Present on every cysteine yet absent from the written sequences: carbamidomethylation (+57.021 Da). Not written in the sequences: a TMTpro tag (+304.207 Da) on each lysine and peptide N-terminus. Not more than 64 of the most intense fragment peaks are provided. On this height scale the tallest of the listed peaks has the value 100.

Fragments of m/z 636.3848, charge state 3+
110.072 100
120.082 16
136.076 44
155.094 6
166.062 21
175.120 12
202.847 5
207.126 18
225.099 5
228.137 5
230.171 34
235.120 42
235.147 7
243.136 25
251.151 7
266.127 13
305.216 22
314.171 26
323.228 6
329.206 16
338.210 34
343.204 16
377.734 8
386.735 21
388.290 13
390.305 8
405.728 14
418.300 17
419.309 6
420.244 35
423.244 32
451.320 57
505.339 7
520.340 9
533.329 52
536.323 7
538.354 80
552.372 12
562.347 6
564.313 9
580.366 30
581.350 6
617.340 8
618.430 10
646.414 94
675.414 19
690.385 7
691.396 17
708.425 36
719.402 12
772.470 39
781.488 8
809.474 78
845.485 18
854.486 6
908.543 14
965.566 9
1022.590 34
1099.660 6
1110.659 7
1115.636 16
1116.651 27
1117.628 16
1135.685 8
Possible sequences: {"DLIYVGGLPHSK": "confident, 99%"}
Modified residues: only the fixed ones | Theoretical neutral mass: 1906.1173 Da | Mass error: +8.0 ppm | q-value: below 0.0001 | Taxon: Mus musculus | Neutral mass: 1906.133 Da | Stretches of unproven order: none
Assigned peaks: 110.072 -> Imm-H | 646.414 -> b3 | 538.354 -> y2 | 809.474 -> b4 | 451.320 -> y1 | 533.329 -> b2 | 136.076 -> Imm-Y | 235.120 -> int. PH | 772.470 -> y4 | 420.244 -> b1 | 338.210 -> y3++ | 1022.590 -> b7 | 305.216 -> cleaved tag | 386.735 -> y4++ | 675.414 -> y3 | 207.126 -> int. PH-CO | 329.206 -> y3-H2O++ | 908.543 -> b5 | 520.340 -> y2-H2O | 965.566 -> b6 | 377.734 -> y4-H2O++ | 1135.685 -> b8 | 505.339 -> a2 | 225.099 -> int. HS | 228.137 -> int. GGL

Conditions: The sample was prepared from Mus musculus. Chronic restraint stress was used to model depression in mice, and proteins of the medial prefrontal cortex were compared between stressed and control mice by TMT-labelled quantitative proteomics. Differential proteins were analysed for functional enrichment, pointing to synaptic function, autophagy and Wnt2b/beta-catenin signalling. The sample: material: medial prefrontal cortex. Peptides were generated by digestion with trypsin. MS instrument: Orbitrap Fusion Lumos.